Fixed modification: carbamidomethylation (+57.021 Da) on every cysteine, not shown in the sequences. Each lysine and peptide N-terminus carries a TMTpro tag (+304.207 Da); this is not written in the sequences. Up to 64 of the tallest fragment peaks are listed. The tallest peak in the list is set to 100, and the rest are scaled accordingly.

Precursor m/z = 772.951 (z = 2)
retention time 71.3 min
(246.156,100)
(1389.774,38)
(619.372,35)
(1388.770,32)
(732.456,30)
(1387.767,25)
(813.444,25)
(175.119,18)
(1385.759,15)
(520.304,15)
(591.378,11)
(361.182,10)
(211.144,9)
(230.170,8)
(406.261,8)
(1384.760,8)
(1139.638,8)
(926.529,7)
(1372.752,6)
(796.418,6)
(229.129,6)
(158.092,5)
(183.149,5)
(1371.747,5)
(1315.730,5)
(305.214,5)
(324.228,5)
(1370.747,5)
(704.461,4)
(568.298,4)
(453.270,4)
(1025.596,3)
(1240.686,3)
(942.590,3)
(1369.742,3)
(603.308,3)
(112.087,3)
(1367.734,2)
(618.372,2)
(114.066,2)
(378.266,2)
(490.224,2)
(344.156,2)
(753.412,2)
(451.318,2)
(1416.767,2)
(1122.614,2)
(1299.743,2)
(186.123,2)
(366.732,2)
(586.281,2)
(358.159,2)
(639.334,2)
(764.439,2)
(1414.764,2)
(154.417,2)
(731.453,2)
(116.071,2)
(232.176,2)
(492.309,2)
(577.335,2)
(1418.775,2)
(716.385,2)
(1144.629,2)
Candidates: {"TNVIPIIEDAR": "very strong"}
Intensity explained: 66%; Bond coverage: 10 of 10; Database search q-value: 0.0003; Measured neutral mass: 1543.887 Da; Order not fixed by the main ion series: none
Explained peaks: 112.087 R-NH3 immonium | 158.092 y1-NH3 | 175.119 y1 | 183.149 int. IP-CO | 211.144 int. IP | 229.129 y2-NH3 | 246.156 y2 | 305.214 cleaved tag | 324.228 int. IPI | 344.156 y3-NH3 | 358.159 int. IED | 361.182 y3 | 378.266 a1 | 406.261 b1 | 453.270 int. PIIE | 490.224 y4 | 492.309 a2 | 520.304 b2 | 568.298 int. PIIED | 586.281 y5-NH3 | 591.378 a3 | 603.308 y5 | 619.372 b3 | 639.334 int. PIIEDA | 704.461 a4 | 716.385 y6 | 732.456 b4 | 764.439 precursor-NH3^2 | 796.418 y7-NH3 | 813.444 y7 | 926.529 y8 | 942.590 b6 | 1025.596 y9 | 1122.614 y10-NH3 | 1139.638 y10 | 1299.743 b9

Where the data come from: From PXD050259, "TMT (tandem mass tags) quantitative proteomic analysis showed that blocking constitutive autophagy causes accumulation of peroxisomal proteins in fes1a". Material from Arabidopsis thaliana was analysed. Conditions of this sample: material: seedlings; medium: MS solid medium. Digestion protease: trypsin. Instrument: Q Exactive HF (fragmentation by HCD).